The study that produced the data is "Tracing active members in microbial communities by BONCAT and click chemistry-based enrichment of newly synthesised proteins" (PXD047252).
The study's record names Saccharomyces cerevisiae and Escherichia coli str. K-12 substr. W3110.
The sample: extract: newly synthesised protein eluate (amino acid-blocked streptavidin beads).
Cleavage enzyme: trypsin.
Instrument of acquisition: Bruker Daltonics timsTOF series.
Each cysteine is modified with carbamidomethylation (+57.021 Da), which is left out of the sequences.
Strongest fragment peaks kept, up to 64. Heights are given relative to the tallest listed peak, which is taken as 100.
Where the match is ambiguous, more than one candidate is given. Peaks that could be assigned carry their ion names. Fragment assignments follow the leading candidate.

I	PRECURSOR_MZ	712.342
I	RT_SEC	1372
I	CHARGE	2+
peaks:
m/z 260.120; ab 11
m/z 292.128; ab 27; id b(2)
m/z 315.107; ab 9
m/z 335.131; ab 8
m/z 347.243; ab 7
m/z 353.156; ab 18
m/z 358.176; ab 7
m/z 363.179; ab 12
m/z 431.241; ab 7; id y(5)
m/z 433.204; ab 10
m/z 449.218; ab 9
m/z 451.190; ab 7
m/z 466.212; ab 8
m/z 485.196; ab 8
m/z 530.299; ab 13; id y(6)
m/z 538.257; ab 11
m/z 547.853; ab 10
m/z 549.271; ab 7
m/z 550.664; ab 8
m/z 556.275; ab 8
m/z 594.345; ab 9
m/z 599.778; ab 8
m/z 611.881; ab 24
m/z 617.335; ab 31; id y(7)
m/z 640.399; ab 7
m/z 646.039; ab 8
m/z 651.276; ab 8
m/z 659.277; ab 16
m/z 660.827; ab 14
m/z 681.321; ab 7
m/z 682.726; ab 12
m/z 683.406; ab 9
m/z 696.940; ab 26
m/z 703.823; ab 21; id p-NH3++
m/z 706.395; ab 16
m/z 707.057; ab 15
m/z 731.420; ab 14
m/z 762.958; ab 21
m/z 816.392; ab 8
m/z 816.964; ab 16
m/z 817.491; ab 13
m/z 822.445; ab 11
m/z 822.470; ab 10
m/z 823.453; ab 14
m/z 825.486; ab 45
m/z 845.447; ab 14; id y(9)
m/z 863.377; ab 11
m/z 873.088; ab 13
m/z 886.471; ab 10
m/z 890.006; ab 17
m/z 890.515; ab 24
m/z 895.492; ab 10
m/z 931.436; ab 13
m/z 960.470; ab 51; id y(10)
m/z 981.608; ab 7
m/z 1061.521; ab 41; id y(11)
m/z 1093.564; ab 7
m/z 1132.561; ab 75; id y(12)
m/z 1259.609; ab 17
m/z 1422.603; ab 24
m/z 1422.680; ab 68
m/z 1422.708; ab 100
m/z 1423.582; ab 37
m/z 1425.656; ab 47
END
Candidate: YQATDDISVGAGAR
Assignment confidence: firm
PTMs: none
Formula: C59H94N18O23
Theoretical neutral mass: 1422.6739 Da
Share of listed intensity explained: 24%
Protein match: Catecholate siderophore receptor Fiu (fiu, Q8X7W7)
Position in protein: 669-682
Species: Escherichia coli
Neutral mass: 1422.669 Da
Cleavage: one end was not made by the enzyme